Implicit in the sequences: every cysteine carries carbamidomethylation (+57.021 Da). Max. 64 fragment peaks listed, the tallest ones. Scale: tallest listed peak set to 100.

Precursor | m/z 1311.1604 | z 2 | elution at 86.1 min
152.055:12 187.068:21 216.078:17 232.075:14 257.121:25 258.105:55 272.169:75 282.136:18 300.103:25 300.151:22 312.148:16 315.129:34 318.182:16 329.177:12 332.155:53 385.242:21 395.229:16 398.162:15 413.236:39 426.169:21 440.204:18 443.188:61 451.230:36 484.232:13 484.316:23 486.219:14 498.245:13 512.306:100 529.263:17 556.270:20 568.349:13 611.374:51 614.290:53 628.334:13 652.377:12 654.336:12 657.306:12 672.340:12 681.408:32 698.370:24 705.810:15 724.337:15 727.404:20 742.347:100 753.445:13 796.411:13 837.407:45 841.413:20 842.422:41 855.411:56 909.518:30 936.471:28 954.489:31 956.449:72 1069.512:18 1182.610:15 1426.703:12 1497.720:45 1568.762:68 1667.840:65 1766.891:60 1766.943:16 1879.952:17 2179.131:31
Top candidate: DAAGQPTTLVVAADEILDVQYEFR (99%)
Elemental formula: C116H181N29O40
Mass error: +1.6 ppm
Matched intensity: 61%
Order not fixed by the main ion series: D1-A2, P6-T8, D14-E15, E22-R24
Peaks accounted for:
512.306  PTTLV internal
742.347  b8
956.449  y7
1568.762  y13
1667.840  y14
443.188  b5
1766.891  y15
855.411  b9
258.105  b3
614.290  y4
611.374  PTTLVV internal
837.407  b9-18
1497.720  y12
413.236  PTTL internal
451.230  y3
315.129  b4
2179.131  y19
954.489  b10
936.471  b10-18
426.169  b5-17
187.068  b2
841.413  y6
1069.512  y8
1879.952  b19
724.337  b8-18
1182.610  y9
1426.703  y11

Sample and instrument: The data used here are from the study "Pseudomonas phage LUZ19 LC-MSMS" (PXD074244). Origin (species): Pseudomonas phage LUZ19. The proteins were cleaved with trypsin. MS/MS acquired on impact II.